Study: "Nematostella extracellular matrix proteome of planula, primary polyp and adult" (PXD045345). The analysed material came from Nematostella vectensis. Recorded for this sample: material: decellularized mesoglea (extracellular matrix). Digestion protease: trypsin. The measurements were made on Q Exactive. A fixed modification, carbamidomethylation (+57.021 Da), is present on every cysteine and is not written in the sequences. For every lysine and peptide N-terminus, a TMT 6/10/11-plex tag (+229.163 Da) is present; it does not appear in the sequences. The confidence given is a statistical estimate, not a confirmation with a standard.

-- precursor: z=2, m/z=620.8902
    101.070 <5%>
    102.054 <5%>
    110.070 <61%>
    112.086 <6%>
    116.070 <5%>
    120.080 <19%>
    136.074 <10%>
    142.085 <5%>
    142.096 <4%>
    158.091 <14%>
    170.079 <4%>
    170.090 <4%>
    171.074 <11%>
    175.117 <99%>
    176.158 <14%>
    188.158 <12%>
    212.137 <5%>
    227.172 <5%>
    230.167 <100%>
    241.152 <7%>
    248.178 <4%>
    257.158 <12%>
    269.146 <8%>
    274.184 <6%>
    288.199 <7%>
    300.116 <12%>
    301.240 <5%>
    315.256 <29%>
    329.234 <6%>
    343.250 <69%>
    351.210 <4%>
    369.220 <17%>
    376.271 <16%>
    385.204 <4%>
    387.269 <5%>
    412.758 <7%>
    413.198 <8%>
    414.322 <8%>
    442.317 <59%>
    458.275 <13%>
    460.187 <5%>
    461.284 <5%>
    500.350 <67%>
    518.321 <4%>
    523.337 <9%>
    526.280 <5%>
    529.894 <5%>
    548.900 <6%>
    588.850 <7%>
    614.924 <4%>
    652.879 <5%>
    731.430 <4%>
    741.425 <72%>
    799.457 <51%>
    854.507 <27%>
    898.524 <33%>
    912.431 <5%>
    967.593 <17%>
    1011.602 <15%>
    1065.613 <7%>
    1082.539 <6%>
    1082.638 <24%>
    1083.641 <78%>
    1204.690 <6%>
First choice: IVPSDILVR 0.99
Mods: only the fixed ones | Molecular formula: C54[13C]4H102N13[15N]O15 | Precursor error: -7.7 ppm | Intensity explained: 61% | Backbone bonds with an ion: 6 of 8 | Measured neutral mass: 1239.766 Da | Order taken from the database: P3-D5
Peak annotations: imm(R-NH3) 112.086 | y1-NH3 158.091 | y1 175.117 | IL internal 227.172 | whole tag 230.167 | y2-NH3 257.158 | y2 274.184 | PSD internal 300.116 | a1 315.256 | b1 343.250 | y3 387.269 | PSDI internal 413.198 | a2 414.322 | b2 442.317 | y4 500.350 | PSDIL internal 526.280 | b5 741.425 | y7 799.457 | b6 854.507 | y8 898.524 | b7 967.593